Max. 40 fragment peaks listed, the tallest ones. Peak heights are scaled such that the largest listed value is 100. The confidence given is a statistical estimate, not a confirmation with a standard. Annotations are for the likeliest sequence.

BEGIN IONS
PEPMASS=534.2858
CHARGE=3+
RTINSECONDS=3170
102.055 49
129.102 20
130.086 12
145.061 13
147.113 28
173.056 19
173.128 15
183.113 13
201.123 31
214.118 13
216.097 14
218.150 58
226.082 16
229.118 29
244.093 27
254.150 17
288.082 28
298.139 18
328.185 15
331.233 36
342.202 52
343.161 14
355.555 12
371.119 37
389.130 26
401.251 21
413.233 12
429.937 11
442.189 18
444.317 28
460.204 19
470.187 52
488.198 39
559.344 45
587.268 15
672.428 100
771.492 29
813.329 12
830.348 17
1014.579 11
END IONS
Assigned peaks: Imm-E = 102.055, y1-H2O = 129.102, y1-NH3 = 130.086, a2 = 145.061, y1 = 147.113, b2 = 173.056, y2-NH3 = 201.123, internal VN = 214.118, internal NE-CO = 216.097, y2 = 218.150, internal NE-H2O = 226.082, internal EV = 229.118, internal NE = 244.093, b3 = 288.082, internal VLD = 328.185, y3 = 331.233, internal EVL = 342.202, internal VNE = 343.161, b4-H2O = 371.119, b4 = 389.130, y4 = 444.317, a5 = 460.204, b5-H2O = 470.187, b5 = 488.198, y5 = 559.344, b6 = 587.268, y6 = 672.428, y7 = 771.492, b8-NH3 = 813.329, b8 = 830.348, y9 = 1014.579
Peptide: N[Deamidated]GDTVVNEVLDIIAK, very strong, 99%
Molecular formula: C69H117N17O26
Monoisotopic mass: 1599.8356 Da
Bond coverage: 12 of 14
Neutral mass: 1599.836 Da

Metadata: Cleaved with trypsin. Tandem mass spectra were obtained on Q Exactive HF by means of HCD fragmentation.